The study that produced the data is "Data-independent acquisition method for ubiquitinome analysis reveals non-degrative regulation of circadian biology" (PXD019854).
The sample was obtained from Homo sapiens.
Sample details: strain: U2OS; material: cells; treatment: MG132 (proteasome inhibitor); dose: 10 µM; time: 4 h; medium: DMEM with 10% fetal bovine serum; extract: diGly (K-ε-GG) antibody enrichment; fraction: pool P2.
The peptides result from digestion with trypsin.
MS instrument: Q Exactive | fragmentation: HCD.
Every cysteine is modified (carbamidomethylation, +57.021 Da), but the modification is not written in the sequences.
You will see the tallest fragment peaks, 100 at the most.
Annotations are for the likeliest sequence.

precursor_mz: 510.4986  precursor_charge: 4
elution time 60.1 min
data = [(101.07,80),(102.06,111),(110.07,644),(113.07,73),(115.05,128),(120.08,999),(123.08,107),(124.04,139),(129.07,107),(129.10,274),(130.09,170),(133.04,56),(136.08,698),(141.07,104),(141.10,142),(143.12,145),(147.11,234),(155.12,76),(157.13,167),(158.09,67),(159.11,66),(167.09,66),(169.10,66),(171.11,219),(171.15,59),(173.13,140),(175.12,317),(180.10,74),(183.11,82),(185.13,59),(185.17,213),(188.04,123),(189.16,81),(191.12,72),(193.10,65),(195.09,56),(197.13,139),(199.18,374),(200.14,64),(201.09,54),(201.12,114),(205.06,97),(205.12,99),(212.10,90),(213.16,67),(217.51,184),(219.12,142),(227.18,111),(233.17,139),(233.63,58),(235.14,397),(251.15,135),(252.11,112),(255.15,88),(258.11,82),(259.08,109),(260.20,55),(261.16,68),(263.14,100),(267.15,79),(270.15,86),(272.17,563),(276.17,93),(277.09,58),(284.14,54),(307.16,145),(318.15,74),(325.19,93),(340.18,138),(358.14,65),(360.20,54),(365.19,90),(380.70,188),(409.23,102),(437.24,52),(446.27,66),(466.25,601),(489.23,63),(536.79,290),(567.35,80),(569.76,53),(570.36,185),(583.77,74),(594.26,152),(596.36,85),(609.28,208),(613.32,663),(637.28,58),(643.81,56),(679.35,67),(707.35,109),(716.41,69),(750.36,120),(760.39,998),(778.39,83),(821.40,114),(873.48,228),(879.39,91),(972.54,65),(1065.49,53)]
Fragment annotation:
  175.12 y(1) +R
  272.17 y(2) +P
  409.23 y(3) +H
  205.12 y(3)²⁺
  466.25 y(4) +G
  233.63 y(4)²⁺
  613.32 y(5) +F
  307.16 y(5)²⁺
  760.39 y(6) +F
  380.70 y(6)²⁺
  873.48 y(7) +I
  437.24 y(7)²⁺
  972.54 y(8) +V
  171.11 b(2) +LG
  318.15 b(3) +M(+15.99)
  158.09 y(1)-NH3
  255.15 y(2)-NH3
  143.12 a(2)
  167.09 int GH-CO
  185.17 int VI-CO
  195.09 int GH
  205.06 int GM(+15.99)
  213.16 int VI
  233.17 int IF-CO
  259.08 int EM(+15.99)-H2O
  261.16 int IF
  277.09 int EM(+15.99)
  360.20 int M(+15.99)VI
  489.23 int FFGH
  102.06 E immonium
  110.07 H immonium
  120.08 F immonium
  133.04 C(cam) immonium
Putative IDs: {"LGM(+15.99)CAK(+114.04)EM(+15.99)VIFFGHPR": 0.99}
Order not shown by the fragments: L1-G2, C4-M8